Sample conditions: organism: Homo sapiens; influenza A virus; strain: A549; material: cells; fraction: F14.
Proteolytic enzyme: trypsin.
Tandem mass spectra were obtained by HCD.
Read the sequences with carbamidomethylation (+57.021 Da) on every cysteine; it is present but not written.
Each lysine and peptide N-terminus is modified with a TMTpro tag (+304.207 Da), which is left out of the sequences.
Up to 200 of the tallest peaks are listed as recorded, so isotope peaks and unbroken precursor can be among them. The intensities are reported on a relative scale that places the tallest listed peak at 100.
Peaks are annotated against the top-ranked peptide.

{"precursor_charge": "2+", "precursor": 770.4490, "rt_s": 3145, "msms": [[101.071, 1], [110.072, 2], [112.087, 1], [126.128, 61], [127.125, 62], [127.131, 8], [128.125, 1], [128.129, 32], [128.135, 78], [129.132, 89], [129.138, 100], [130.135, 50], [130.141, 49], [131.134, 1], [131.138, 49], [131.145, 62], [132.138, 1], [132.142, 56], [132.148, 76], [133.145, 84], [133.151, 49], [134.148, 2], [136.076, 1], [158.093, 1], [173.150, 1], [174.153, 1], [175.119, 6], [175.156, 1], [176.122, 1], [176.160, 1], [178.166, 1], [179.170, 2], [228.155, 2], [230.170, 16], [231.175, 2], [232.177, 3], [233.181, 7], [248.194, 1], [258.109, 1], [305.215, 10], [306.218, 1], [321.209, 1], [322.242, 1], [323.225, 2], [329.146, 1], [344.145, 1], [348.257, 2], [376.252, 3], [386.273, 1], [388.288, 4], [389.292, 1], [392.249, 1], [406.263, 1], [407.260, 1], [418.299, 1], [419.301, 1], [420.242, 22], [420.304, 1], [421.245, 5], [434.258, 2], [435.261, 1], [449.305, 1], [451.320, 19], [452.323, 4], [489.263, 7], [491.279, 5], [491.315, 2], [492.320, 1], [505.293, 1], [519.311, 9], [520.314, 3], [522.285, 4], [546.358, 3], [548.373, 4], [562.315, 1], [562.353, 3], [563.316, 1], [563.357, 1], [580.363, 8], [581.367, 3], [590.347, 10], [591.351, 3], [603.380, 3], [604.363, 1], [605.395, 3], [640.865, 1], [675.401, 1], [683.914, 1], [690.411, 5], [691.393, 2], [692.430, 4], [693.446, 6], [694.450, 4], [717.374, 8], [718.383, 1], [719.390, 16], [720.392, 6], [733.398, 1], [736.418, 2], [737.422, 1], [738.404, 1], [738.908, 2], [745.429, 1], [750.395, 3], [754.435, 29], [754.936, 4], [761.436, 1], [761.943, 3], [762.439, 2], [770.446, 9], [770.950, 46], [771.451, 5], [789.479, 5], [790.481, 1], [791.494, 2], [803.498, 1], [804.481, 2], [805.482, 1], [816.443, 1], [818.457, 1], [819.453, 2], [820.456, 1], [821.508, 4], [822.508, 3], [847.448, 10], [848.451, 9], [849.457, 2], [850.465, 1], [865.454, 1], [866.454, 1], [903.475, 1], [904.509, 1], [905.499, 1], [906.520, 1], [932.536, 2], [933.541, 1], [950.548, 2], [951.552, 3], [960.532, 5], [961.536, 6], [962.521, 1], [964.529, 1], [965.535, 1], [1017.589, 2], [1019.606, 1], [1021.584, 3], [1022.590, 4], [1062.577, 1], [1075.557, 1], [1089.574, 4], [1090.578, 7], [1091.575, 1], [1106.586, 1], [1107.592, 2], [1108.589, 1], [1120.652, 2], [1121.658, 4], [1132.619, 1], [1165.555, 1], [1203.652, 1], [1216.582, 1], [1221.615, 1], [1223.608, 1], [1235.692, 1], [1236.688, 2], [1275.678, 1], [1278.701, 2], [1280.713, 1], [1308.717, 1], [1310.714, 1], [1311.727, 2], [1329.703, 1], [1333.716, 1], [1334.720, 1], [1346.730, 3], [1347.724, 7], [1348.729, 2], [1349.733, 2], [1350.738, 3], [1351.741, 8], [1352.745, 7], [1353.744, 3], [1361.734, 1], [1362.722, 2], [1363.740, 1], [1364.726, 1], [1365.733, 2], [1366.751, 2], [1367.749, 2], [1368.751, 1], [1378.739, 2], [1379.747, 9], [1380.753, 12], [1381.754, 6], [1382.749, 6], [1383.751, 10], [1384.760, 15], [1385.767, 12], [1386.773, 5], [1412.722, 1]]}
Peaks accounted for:
ion	m/z
Q immonium	101.071
reporter ion	126.128
reporter ion	127.125
reporter ion	127.131
reporter ion	128.125
reporter ion	128.129
reporter ion	128.135
reporter ion	129.132
reporter ion	129.138
reporter ion	130.135
reporter ion	130.141
reporter ion	131.134
reporter ion	131.138
reporter ion	131.145
reporter ion	132.138
reporter ion	132.142
reporter ion	132.148
reporter ion	133.145
reporter ion	133.151
reporter ion	134.148
cleaved tag	305.215
cleaved tag 13C	306.218
int AEQ	329.146
a1	392.249
b1	420.242
b1 13C	421.245
y1	451.320
y1 13C	452.323
a2	491.315
a2 13C	492.320
b2	519.311
b2 13C	520.314
a3	562.353
a3 13C	563.357
y2	580.363
y2 13C	581.367
b3	590.347
b3 13C	591.351
a4	691.393
y3	693.446
y3 13C	694.450
b4	719.390
b4 13C	720.392
parent-H2O²⁺	761.436
parent²⁺	770.446
y4-H2O	803.498
y4-NH3	804.481
y4-NH3 13C	805.482
a5	819.453
a5 13C	820.456
y4	821.508
y4 13C	822.508
b5	847.448
b5 13C	848.451
b5 13C2	849.457
b5 13C3	850.465
y5-H2O	932.536
y5-H2O 13C	933.541
y5	950.548
y5 13C	951.552
b6	960.532
y6	1021.584
y6 13C	1022.590
b7	1089.574
y7	1120.652
Candidates: {"DVAEQLEK": "99%"}
PTMs: only the fixed ones | Molecular formula: C55[13C]14H116N12[15N]4O22 | Theoretical neutral mass: 1538.8801 Da | Intensity explained: 73% | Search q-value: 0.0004 | Protein: Dolichol-phosphate mannosyltransferase subunit 1 (DPM1, O60762)